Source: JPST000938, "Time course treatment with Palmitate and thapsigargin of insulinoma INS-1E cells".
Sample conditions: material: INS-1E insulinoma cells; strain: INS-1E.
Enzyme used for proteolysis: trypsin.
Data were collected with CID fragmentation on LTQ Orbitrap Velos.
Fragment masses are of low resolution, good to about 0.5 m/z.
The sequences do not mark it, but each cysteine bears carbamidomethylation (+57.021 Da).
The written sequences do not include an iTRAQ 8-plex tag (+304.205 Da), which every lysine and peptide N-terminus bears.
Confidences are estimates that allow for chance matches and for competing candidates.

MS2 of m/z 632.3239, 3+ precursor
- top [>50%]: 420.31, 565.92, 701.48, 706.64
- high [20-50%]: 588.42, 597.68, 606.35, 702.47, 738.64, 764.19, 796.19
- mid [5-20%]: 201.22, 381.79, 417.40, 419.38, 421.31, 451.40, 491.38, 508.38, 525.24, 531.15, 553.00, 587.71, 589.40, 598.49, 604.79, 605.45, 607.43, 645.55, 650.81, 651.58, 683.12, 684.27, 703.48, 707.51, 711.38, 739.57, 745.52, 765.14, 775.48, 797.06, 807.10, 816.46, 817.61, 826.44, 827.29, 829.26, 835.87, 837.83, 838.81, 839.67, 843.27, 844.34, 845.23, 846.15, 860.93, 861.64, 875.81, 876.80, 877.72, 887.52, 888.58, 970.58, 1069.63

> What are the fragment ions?
y5 = 588.42; y6 +L = 701.48; y7 +D = 816.46; y8 +A = 887.52; y13^2 = 738.64; b1 +D = 420.31; b2 +A = 491.38; b3 +D = 606.35; b4^2 +R = 381.79; b5 +V = 861.64; b8^2 +M[Oxidation]AD = 597.68; b10^2 +LG = 683.12; b12^2 +LN = 796.19; b13^2 +E = 860.93; b4-NH3 = 745.52; y11^2 or b9-H2O^2 = 645.55; b1 13C = 421.31; y5 13C = 589.40; b3 13C = 607.43; y6 13C = 702.47; y7 13C = 817.61; y8 13C = 888.58

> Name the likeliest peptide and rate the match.
* DADRVM[Oxidation]ADLGLNER [firm]